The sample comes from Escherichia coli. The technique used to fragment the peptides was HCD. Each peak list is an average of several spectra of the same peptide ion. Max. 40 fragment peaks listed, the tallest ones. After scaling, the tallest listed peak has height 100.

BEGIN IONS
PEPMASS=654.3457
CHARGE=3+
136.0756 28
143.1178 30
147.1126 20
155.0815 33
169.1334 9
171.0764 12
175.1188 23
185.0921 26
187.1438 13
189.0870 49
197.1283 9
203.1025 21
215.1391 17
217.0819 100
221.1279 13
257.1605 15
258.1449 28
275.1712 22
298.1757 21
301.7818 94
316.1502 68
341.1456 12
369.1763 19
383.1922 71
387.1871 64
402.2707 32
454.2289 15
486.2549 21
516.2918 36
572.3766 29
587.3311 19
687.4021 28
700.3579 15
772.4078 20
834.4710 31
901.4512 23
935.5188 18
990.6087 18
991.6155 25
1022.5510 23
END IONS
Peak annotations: y1 +K at 147.1126 | y2 +Q at 275.1712 | y3 +I(me) at 402.2707 | y5 +GI at 572.3766 | y6 +D at 687.4021 | y7 +F at 834.4710 | y8 +T at 935.5188 | y9 +S at 1022.5510 | b2 +SE at 217.0819 | b3 +V at 316.1502 | b4 +A at 387.1871 | b5 +V at 486.2549 | y2-H2O at 257.1605 | y2-NH3 at 258.1449 | b4-H2O at 369.1763 | a2 at 189.0870 | internal PG at 155.0815 | internal VP-CO at 169.1334 | internal VP at 197.1283 | internal PGID at 383.1922 | internal PGIDA at 454.2289
Putative peptide: SEVAVPGIDASTFDGII(me)QK (0.99)
PTMs: methylation on I17 | Theoretical neutral mass: 1960.0153 Da | Bonds covered: 12 of 18 | Protein: Peroxiredoxin OsmC (osmC, P0C0L2) | Location: 102-120 | Species: Escherichia coli